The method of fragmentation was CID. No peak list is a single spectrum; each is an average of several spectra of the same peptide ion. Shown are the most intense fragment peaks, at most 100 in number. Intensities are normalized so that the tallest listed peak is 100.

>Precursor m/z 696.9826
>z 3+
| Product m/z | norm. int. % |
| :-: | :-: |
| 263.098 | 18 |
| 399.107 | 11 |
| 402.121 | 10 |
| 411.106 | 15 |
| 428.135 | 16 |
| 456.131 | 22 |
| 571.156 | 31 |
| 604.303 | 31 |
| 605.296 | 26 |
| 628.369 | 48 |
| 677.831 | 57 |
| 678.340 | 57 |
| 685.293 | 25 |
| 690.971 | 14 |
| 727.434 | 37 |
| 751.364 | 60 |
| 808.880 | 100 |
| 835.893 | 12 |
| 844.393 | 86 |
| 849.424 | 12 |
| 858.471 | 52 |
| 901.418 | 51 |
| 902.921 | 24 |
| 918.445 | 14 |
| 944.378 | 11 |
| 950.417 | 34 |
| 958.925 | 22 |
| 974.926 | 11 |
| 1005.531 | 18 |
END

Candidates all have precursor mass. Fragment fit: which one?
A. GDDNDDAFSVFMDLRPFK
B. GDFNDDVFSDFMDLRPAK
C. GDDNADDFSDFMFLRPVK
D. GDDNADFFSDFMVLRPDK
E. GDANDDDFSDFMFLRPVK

D, which is GDDNADFFSDFMVLRPDK. Compare the matched b and y ions: 4 for A, 1 for B, 6 for C, 12 for D and 3 for E.

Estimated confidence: 99%
What each peak is:
- 628.369: y5
- 727.434: y6
- 858.471: y7
- 1005.531: y8
- 604.303: y10 2+
- 677.831: y11 2+
- 751.364: y12 2+
- 808.880: y13 2+
- 844.393: y14 2+
- 901.418: y15 2+
- 958.925: y16 2+
- 402.121: b4
- 835.893: y14-NH3 2+
- 950.417: y16-NH3 2+
- 456.131: b5-NH3
- 571.156: b6-NH3
- 690.971: p-H2O 3+
- 263.098: internal-DF
- 678.340: y11 2+ iso1